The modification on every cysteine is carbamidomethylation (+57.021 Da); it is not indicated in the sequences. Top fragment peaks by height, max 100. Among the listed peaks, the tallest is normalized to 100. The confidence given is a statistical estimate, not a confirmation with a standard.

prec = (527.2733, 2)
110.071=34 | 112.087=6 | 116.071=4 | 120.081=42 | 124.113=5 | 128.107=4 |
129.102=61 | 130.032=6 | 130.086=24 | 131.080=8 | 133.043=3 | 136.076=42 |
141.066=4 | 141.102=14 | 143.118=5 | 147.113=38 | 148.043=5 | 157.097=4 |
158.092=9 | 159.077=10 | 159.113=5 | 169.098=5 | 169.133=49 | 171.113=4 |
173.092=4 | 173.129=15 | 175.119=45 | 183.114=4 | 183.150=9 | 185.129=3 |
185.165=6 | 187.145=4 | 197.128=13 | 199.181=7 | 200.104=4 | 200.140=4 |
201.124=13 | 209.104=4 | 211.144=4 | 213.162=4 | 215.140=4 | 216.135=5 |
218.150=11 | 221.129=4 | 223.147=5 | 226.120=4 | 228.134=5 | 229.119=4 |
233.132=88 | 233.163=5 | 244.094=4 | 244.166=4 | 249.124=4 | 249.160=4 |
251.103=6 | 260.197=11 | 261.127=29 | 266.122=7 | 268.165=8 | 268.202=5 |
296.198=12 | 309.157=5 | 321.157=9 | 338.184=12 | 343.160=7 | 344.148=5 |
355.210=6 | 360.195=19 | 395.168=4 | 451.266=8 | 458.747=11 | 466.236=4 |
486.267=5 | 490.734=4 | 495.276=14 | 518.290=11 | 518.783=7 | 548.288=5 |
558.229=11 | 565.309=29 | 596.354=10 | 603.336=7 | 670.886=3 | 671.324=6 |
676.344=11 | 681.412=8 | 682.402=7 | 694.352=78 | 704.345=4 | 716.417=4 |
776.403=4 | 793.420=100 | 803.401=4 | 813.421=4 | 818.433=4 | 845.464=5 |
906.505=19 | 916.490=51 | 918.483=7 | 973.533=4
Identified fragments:
* 112.087 = imm(R-17)
* 136.076 = imm(Y)
* 158.092 = y1-17
* 175.119 = y1
* 197.128 = b2-64
* 233.132 = a2
* 261.127 = b2
* 296.198 = b3-64
* 321.157 = y2-17
* 338.184 = y2
* 343.160 = int. VEN
* 360.195 = b3
* 451.266 = y3
* 495.276 = prec-64^2
* 548.288 = y4-17
* 565.309 = y4
* 676.344 = y5-18
* 694.352 = y5
* 793.420 = y6
* 906.505 = y7
Likeliest peptide: M[Oxidation]LVENLYR (high, 99%)
Mods: oxidation on M1
Molecular formula: C46H76N12O14S
Precursor error: -0.4 ppm
Intensity explained: 43%
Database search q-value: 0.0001
Protein: Torsin-3A (TOR3A, Q9H497)
Position in protein: 179-186
Neutral mass: 1052.532 Da
Order not fixed by the main ion series: none

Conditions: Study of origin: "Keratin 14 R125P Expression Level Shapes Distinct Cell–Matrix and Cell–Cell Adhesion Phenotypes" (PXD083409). Derived from Homo sapiens. Sample details: material: integrin adhesion complexes from keratinocytes; time: 72 h culture; extract: DTBP-crosslinked integrin adhesion complex isolation, in-gel trypsin digestion. Protein digestion was performed with trypsin. What were the spectra measured on? Q Exactive HF.